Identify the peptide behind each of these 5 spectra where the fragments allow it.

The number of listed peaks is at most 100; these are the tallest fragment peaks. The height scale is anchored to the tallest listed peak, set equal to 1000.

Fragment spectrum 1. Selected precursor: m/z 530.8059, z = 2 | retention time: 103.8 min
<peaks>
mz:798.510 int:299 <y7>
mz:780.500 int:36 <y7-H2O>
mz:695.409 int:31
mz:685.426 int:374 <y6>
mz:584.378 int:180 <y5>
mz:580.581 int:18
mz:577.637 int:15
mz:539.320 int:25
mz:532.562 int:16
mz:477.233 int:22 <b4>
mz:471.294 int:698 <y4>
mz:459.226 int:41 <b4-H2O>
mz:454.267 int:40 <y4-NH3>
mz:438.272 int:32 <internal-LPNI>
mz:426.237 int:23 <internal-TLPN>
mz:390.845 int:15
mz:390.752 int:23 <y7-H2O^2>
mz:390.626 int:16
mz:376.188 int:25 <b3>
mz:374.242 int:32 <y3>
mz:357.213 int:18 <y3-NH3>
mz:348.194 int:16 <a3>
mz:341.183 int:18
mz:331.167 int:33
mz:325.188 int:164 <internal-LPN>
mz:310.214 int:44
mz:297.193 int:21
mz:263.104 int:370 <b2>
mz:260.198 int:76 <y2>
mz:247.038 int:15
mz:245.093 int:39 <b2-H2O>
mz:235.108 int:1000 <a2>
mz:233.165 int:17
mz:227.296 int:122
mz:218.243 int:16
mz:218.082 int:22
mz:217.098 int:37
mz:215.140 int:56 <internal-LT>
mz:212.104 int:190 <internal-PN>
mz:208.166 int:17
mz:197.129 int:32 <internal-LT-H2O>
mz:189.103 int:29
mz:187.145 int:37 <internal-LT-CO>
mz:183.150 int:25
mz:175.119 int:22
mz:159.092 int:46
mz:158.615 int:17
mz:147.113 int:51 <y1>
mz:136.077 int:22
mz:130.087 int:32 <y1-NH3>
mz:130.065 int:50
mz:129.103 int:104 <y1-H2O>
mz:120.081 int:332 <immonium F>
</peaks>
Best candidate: N[+0.9840]FLTLPNIK - high, 98%
Chemical formula: C50H81N11O14

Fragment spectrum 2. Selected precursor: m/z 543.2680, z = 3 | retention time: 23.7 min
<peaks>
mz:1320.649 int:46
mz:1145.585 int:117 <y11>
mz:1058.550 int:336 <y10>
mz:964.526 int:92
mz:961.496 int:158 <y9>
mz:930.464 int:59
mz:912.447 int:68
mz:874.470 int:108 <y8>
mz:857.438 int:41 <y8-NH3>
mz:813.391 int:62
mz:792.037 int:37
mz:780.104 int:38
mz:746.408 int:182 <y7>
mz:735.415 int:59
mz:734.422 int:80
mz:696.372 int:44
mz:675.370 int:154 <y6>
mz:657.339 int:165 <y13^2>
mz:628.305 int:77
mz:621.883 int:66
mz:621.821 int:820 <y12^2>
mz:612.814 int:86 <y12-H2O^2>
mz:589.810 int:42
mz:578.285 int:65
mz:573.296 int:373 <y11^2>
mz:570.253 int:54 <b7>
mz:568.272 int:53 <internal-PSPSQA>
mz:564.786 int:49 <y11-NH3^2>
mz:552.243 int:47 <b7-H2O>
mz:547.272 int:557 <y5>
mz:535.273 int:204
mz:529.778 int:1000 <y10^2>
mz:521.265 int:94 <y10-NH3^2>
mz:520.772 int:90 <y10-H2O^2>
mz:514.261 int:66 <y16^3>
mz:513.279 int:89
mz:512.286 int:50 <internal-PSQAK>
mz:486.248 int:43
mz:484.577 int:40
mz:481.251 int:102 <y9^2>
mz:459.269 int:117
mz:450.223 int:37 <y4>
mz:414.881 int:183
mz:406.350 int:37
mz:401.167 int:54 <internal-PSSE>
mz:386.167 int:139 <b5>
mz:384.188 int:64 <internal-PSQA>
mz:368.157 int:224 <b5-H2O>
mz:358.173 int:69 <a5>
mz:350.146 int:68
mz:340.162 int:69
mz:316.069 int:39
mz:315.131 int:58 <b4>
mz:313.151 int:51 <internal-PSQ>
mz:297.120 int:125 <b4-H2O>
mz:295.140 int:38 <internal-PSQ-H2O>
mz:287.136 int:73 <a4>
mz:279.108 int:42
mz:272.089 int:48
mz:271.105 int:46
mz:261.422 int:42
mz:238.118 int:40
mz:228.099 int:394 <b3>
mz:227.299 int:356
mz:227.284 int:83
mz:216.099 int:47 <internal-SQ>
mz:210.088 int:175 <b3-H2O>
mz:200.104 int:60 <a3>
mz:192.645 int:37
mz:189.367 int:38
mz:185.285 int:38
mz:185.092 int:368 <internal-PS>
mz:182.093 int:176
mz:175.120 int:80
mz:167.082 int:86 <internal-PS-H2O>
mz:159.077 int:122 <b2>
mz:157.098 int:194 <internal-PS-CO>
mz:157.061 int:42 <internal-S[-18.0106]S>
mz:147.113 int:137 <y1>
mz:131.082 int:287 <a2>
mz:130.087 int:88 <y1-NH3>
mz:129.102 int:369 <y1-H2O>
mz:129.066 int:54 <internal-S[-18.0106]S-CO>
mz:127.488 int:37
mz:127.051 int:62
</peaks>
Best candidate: SAS[-18.0106]SAPSPSQAKPSSEK - medium, 75% / SASS[-18.0106]APSPSQAKPSSEK - very low, 15%
Too few site-determining ions to place the modification firmly.

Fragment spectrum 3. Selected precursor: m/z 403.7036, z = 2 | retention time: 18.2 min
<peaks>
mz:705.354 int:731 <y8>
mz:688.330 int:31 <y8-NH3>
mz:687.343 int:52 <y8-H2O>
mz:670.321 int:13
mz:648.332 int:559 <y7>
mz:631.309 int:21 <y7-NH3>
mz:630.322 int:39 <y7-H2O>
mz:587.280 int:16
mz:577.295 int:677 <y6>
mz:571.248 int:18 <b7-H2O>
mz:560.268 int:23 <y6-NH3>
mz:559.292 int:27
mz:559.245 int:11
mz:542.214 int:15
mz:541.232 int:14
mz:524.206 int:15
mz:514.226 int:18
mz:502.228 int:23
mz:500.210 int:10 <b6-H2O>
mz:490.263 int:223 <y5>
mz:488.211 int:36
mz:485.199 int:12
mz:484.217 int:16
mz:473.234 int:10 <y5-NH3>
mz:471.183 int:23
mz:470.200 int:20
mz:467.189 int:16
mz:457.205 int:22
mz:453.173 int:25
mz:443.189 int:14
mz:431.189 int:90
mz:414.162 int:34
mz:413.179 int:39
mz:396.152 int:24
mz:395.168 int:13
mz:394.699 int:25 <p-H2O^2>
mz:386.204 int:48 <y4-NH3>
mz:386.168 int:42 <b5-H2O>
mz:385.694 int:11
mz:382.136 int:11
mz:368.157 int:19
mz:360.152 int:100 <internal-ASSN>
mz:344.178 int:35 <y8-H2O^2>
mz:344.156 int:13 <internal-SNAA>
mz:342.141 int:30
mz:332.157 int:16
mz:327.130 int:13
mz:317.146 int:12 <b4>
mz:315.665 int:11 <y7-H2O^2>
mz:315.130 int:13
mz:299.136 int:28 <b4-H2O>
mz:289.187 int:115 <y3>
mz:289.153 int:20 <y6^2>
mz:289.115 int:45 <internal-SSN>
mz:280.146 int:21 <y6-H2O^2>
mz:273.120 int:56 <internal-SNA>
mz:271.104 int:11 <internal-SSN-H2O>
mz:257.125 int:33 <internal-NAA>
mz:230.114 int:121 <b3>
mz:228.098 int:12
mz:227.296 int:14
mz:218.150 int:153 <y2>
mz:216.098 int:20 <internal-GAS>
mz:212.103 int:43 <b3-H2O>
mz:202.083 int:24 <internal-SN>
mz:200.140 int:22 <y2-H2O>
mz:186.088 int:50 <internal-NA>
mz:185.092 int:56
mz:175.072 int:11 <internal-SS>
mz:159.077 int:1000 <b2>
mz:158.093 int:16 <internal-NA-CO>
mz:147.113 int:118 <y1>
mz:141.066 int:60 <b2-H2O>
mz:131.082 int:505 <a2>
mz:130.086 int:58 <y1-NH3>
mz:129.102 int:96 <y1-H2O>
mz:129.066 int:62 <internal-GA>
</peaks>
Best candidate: TGASSNAAK - high, 99%
Chemical formula: C31H55N11O14

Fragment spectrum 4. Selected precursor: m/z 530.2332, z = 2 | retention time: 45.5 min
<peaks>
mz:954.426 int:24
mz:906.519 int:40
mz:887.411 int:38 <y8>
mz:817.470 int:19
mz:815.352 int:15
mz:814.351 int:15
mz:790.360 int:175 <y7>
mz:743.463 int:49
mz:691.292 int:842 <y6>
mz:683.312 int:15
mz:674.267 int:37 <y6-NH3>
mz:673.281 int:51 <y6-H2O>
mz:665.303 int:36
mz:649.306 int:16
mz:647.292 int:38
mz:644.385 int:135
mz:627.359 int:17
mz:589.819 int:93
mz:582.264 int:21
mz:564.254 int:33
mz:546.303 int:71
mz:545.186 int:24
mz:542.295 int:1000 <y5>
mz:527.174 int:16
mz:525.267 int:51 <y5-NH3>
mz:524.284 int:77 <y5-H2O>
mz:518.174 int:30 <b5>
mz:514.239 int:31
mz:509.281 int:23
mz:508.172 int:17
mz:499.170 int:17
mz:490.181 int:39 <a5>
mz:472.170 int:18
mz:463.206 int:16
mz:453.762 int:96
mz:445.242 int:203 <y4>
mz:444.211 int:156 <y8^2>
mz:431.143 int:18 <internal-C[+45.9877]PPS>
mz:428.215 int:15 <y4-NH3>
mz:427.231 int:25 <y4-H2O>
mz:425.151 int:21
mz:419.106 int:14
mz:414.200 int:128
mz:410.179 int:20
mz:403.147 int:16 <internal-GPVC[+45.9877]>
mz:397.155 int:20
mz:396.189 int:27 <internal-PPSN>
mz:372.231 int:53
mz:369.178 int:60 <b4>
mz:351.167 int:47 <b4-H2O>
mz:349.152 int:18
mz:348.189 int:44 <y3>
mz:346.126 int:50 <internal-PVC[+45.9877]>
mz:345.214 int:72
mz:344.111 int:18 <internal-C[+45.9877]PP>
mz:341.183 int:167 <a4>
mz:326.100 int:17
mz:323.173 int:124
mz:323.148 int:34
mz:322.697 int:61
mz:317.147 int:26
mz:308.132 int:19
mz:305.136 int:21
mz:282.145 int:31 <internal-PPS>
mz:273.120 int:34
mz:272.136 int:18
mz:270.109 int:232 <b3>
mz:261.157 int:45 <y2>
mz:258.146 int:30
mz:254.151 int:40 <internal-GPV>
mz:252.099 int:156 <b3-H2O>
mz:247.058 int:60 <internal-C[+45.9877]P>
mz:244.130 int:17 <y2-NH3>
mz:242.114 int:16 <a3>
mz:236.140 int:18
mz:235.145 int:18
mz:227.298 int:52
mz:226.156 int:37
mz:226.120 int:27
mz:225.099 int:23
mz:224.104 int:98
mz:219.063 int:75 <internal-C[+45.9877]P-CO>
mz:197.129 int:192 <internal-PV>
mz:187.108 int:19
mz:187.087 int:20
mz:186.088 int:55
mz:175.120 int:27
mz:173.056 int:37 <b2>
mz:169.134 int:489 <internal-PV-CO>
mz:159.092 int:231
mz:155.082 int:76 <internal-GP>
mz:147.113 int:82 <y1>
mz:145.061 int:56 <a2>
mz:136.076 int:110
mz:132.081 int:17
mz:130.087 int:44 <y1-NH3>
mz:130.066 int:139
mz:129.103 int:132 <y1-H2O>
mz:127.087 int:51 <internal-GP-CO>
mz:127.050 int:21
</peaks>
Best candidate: DGPVC[+45.9877]PPSNK - high, 99%
Chemical formula: C43H70N12O15S2

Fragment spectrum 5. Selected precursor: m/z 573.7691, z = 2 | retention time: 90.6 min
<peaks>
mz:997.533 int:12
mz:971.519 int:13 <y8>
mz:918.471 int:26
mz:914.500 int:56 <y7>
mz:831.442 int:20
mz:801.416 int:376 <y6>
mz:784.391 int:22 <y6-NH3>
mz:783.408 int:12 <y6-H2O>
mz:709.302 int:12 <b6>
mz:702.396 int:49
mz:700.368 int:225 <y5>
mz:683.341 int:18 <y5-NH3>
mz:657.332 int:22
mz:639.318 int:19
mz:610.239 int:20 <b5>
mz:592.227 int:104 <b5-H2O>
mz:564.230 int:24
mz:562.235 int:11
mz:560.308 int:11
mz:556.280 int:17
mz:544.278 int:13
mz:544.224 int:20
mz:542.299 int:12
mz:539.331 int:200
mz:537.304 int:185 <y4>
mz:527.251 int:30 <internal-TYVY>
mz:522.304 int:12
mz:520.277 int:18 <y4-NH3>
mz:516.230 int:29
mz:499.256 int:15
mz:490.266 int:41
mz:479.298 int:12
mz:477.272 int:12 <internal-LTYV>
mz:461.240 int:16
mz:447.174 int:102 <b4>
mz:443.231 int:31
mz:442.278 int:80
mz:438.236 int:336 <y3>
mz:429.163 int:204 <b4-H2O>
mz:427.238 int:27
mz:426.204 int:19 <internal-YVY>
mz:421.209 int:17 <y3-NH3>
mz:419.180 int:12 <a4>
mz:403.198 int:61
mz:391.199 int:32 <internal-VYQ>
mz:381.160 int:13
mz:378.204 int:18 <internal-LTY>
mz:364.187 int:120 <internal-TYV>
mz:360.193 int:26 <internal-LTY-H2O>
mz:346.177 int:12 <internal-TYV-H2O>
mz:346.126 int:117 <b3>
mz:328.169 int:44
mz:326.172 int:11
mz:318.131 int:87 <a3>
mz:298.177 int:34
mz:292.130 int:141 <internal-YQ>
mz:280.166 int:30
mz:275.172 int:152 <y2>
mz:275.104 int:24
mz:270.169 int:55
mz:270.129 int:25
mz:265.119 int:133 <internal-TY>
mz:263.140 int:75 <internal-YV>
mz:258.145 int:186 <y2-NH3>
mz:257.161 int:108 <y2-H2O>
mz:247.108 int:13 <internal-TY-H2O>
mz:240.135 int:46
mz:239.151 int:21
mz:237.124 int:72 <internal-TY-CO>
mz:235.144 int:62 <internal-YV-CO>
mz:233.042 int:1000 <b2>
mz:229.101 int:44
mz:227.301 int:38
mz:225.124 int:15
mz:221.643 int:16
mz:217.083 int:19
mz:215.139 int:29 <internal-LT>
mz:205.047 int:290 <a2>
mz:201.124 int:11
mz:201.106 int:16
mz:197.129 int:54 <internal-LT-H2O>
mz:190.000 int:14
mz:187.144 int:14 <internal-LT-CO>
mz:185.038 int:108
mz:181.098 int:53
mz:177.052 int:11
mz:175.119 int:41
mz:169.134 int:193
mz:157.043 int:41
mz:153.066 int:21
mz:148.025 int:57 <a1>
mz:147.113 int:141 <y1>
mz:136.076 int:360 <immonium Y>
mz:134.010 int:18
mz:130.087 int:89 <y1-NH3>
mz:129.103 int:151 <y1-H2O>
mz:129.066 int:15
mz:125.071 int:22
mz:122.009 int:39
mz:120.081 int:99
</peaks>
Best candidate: [+26.0157]-C[+45.9877]GLTYVYQK - fairly high, 90%

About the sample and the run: Species: Arabidopsis thaliana. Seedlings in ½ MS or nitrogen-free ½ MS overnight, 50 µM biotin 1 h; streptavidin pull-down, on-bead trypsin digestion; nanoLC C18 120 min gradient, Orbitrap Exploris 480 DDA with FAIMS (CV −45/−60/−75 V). The sample: strain: Col-0; material: seedlings, 7-day-old; extract: streptavidin pull-down of biotinylated proteins, on-bead trypsin digest. The digestion used trypsin. Run on Orbitrap Exploris 480, fragmented with HCD.